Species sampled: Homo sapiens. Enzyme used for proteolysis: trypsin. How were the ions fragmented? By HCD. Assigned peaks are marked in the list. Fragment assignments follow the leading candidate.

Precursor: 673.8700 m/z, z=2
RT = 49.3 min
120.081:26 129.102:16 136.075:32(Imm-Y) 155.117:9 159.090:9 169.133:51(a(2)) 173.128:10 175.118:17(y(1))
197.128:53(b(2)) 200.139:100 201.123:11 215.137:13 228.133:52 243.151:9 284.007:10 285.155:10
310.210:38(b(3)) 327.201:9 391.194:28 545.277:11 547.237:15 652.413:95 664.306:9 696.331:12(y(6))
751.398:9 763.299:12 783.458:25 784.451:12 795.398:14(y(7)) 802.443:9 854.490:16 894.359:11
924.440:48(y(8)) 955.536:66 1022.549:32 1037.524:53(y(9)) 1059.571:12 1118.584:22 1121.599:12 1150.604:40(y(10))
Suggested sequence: PVLLQ(deam)VAESAYR
Match confidence: 99%
Chemical formula: C61H99N15O19 | Calculated monoisotopic mass: 1345.7242 Da | Error: +1.0 ppm | Taxon: Homo sapiens | Order not fixed by the main ion series: P1-V2, A7-Y11